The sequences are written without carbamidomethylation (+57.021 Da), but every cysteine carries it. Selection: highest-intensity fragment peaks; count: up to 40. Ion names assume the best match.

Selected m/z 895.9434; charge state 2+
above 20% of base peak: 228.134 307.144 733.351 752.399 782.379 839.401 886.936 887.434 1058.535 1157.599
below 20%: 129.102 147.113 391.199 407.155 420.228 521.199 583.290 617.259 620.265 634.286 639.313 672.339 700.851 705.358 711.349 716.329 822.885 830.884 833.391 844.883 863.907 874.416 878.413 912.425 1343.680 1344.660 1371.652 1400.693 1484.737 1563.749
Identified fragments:
y1 +K: 147.113
y2 +C: 307.144
y3 +L: 420.228
y4 +Y: 583.290
y6 +SY: 833.391
y8 +PK: 1058.535
y9 +V: 1157.599
y11 +GE: 1343.680
y11^2+: 672.339
y12 +G: 1400.693
y12^2+: 700.851
y13 +Y: 1563.749
y13^2+: 782.379
y14^2+ +N: 839.401
b2 +IN: 228.134
b3 +Y: 391.199
b6 +GGE: 634.286
b7 +V: 733.351
b12: 1371.652
b13 +L: 1484.737
b14^2+ +C: 822.885
y1-18: 129.102
y14-17^2+: 830.884
b6-17: 617.259
b7-17: 716.329
a7: 705.358
prec-18^2+: 886.936
prec-17^2+: 887.434
int. YGGE: 407.155
int. PKSYY: 639.313
int. PKSYYL: 752.399
Sequence: INYGGEVPKSYYLCK
Probability: 0.99
Monoisotopic mass: 1789.8709 Da
Error: +0.7 ppm
Matched intensity: 89%
Cleavages seen: 11 of 14
Observed mass: 1789.872 Da

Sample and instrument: Sample details: run type: standard. Fragmented using HCD. Origin: chemical peptide synthesis.